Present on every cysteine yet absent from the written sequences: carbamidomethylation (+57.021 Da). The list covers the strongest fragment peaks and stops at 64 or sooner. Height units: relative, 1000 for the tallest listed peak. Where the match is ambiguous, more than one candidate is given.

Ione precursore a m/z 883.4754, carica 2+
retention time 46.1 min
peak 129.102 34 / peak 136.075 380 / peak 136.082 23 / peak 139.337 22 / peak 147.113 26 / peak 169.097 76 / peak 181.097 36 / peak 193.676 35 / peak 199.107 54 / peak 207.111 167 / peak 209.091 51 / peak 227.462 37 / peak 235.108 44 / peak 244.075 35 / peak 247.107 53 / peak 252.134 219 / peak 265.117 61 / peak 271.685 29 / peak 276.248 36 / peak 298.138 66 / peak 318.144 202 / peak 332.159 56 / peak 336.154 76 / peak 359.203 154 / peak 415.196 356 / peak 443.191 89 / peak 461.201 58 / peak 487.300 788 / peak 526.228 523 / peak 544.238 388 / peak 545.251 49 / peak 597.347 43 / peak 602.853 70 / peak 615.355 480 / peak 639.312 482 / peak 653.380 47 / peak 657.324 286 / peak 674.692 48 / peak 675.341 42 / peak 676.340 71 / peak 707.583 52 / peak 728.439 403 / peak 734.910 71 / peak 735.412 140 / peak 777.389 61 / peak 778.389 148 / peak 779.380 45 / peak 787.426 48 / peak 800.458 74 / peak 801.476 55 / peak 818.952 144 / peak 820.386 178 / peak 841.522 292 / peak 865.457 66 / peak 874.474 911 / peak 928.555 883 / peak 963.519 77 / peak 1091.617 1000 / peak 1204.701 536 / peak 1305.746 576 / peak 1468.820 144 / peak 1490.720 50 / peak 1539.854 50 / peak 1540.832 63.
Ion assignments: 129.102 = y1-H2O | 136.075 = immonium Y | 147.113 = y1 | 169.097 = int(PA) | 199.107 = a2 | 207.111 = int(AY-CO) | 209.091 = b2-H2O | 235.108 = int(AY) | 247.107 = int(YT-H2O) | 265.117 = int(YT) | 298.138 = b3 | 318.144 = int(AYT-H2O) | 332.159 = int(PAY) | 336.154 = int(AYT) | 443.191 = b4-H2O | 461.201 = b4 | 487.300 = y4 | 544.238 = b5-H2O | 597.347 = y5-H2O | 602.853 = y10²⁺ | 615.355 = y5 | 653.380 = y11²⁺ | 657.324 = b6-H2O | 675.341 = b6 | 728.439 = y6 | 734.910 = y12²⁺ | 818.952 = y14²⁺ | 820.386 = b7-H2O | 841.522 = y7 | 874.474 = precursor-H2O²⁺ | 928.555 = y8 | 1091.617 = y9 | 1204.701 = y10 | 1305.746 = y11 | 1468.820 = y12 | 1539.854 = y13
Shortlist:
1. EPAYTLYSLIQPSRK [0.99]
Modifications: none
Explained intensity: 74%
From protein: Natural killer cell receptor 2B4 (CD244, Q9BZW8)
Observed mass: 1764.936 Da
Order not shown by the fragments: P12-R14

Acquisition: This one is from Homo sapiens. Tandem mass spectra were obtained by HCD.